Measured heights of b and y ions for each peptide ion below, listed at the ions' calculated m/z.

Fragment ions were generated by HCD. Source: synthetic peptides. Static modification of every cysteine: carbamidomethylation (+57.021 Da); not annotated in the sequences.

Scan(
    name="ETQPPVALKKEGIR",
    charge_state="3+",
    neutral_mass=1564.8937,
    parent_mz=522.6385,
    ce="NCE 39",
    mz_array=np.array([175.119,231.098,288.203,301.685,345.224,359.156,365.732,422.274,457.793,474.267,507.327,555.853,602.362,604.380,696.398,730.457,843.541,914.578,1013.647,1110.699,1207.752]),
    intensity_array=np.array([17,3,2,4,24,1,9,6,28,21,18,99,38,100,1,28,19,33,13,26,1]),
    annotation=["y1","b2","y2","y5(2+)","y3","b3","y6(2+)","y7(2+)","y8(2+)","y4","y9(2+)","y10(2+)","y5","y11(2+)","b13(2+)","y6","y7","y8","y9","y10","y11"]
)

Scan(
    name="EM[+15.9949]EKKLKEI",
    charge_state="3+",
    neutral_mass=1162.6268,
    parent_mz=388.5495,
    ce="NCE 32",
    mz_array=np.array([132.102,261.145,277.085,315.713,379.760,389.239,452.252,502.324,516.773,630.419,758.513]),
    intensity_array=np.array([82,6,18,9,26,63,18,31,100,31,7]),
    annotation=["y1","y2","b2","y5(2+)","y6(2+)","y3","b7(2+)","y4","b8(2+)","y5","y6"]
)

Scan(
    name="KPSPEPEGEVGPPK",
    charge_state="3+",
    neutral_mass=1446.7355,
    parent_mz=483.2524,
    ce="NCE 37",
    mz_array=np.array([147.113,157.097,171.113,199.624,205.624,226.155,244.166,249.158,270.145,313.187,318.671,341.218,383.193,398.240,410.240,411.703,455.237,476.225,497.308,539.282,626.351,636.335,683.372,765.378,812.415,822.399,909.468,951.442,1107.532]),
    intensity_array=np.array([7,9,1,2,4,45,34,1,3,13,2,79,4,87,11,1,12,1,41,100,6,3,56,7,17,9,10,12,1]),
    annotation=["y1","b3(2+)","y3(2+)","y4(2+)","b4(2+)","b2","y2","y5(2+)","b5(2+)","b3","b6(2+)","y3","b7(2+)","y4","b4","b8(2+)","y9(2+)","b9(2+)","y5","b5","y6","b6","y7","b7","y8","b8","y9","b9","b11"]
)

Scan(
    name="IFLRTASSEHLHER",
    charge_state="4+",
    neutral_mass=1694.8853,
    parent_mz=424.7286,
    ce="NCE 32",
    mz_array=np.array([175.119,221.114,261.160,277.656,304.162,346.185,410.707,441.220,441.557,454.223,479.252,497.739,528.274,554.305,571.801,583.781,661.832,691.363,718.374,820.406,907.438,994.470,1142.595]),
    intensity_array=np.array([23,5,4,4,11,34,1,64,3,1,49,5,100,61,9,4,1,14,4,2,1,1,3]),
    annotation=["y1","y3(2+)","b2","y4(2+)","y2","y5(2+)","y6(2+)","y3","y11(3+)","y7(2+)","y12(3+)","y8(2+)","y13(3+)","y4","b10(2+)","y10(2+)","y11(2+)","y5","y12(2+)","y6","y7","y8","b10"]
)

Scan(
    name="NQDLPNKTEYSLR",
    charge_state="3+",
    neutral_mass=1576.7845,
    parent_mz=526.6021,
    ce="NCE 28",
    mz_array=np.array([175.119,243.109,269.653,288.203,334.174,358.136,375.235,384.698,448.745,456.233,471.220,505.767,520.754,538.298,554.293,610.835,667.341,668.349,682.315,732.378,768.389,810.410,896.484,911.458,1010.527,1040.501,1107.579]),
    intensity_array=np.array([3,17,2,2,1,11,8,2,3,1,4,6,1,23,100,31,11,58,1,4,15,1,3,1,2,1,2]),
    annotation=["y1","b2","y4(2+)","y2","y5(2+)","b3","y3","y6(2+)","y7(2+)","b8(2+)","b4","y8(2+)","b9(2+)","y4","y9(2+)","y10(2+)","y5","y11(2+)","b6","y12(2+)","y6","b7","y7","b8","y8","b9","y9"]
)

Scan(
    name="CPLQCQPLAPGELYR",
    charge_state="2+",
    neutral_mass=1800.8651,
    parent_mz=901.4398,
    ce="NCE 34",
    mz_array=np.array([175.119,258.091,338.182,371.175,451.266,499.233,659.264,734.383,787.323,805.420,918.504,1015.557,1068.496,1143.616,1303.646,1431.705]),
    intensity_array=np.array([11,13,6,69,11,32,8,74,9,23,6,100,2,15,32,11]),
    annotation=["y1","b2","y2","b3","y3","b4","b5","y6","b6","y7","y8","y9","b9","y10","y11","y12"]
)

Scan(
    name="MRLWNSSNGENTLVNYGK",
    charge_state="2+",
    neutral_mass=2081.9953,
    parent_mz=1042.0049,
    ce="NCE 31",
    mz_array=np.array([147.113,204.134,288.149,367.198,481.241,580.309,587.312,645.288,693.393,695.812,701.355,752.354,875.419,908.484,940.441,989.462,1175.526,1390.617,1503.701,1602.769]),
    intensity_array=np.array([6,54,10,84,100,41,6,6,7,37,10,7,9,10,8,19,25,9,28,32]),
    annotation=["y1","y2","b2","y3","y4","y5","b4","b11(2+)","y6","b12(2+)","b5","b13(2+)","b7","y8","b16(2+)","b8","b10","b12","b13","b14"]
)

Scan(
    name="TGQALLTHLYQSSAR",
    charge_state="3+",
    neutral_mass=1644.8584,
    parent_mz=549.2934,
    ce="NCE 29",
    mz_array=np.array([159.076,175.119,246.156,274.643,287.135,333.188,356.175,358.172,411.727,412.717,420.220,468.269,471.256,481.246,531.770,548.279,584.340,588.312,613.830,644.854,657.346,680.373,685.388,711.342,736.381,744.402,772.913,822.447,824.426,935.531,961.485,1062.533,1098.594,1175.617,1288.701]),
    intensity_array=np.array([26,4,1,1,24,4,1,13,1,1,15,1,4,27,36,19,2,41,1,53,1,100,1,35,24,19,30,1,22,1,11,10,1,3,1]),
    annotation=["b2","y1","y2","y5(2+)","b3","y3","y6(2+)","b4","b8(2+)","y7(2+)","y4","b9(2+)","b5","y8(2+)","y9(2+)","y5","b6","y10(2+)","b11(2+)","y11(2+)","b12(2+)","y12(2+)","b7","y6","b14(2+)","y13(2+)","y14(2+)","b8","y7","b9","y8","y9","b10","y10","y11"]
)

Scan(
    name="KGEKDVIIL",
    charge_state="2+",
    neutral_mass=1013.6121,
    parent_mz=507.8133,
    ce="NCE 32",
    mz_array=np.array([132.102,186.124,245.186,279.648,329.182,385.724,442.266,443.261,558.288,657.357,770.441,883.525,886.524]),
    intensity_array=np.array([13,1,28,1,3,25,10,8,6,24,100,16,2]),
    annotation=["y1","b2","y2","b5(2+)","b6(2+)","b7(2+)","b8(2+)","b4","b5","b6","b7","b8","y8"]
)

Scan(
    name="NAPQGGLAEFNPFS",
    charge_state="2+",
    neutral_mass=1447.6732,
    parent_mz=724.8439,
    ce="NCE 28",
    mz_array=np.array([106.050,186.087,253.118,283.140,350.171,411.199,464.214,468.220,525.242,638.326,709.363,740.325,811.362,838.405,985.474,1038.489,1099.517,1263.600]),
    intensity_array=np.array([2,8,9,7,100,7,17,3,3,18,11,4,6,16,16,3,47,5]),
    annotation=["y1","b2","y2","b3","y3","b4","y4","b5","b6","b7","b8","y6","y7","b9","b10","y10","b11","y12"]
)

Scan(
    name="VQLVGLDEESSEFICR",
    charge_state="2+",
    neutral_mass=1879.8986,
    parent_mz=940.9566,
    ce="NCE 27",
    mz_array=np.array([175.119,228.134,335.150,341.218,440.287,448.234,497.308,595.302,610.392,692.806,721.317,724.345,770.851,811.377,827.393,854.462,891.422,898.409,983.504,1027.451,1070.536,1156.494,1271.521,1286.611,1384.605,1433.679,1441.626,1540.695,1653.779]),
    intensity_array=np.array([4,90,16,88,16,9,7,13,7,1,2,6,8,10,13,2,2,22,2,17,1,21,50,1,17,1,100,35,22]),
    annotation=["y1","b2","y2","b3","b4","y3","b5","y4","b6","y11(2+)","y12(2+)","y5","y13(2+)","y6","y14(2+)","b8","y15(2+)","y7","b9","y8","b10","y9","y10","b12","y11","b13","y12","y13","y14"]
)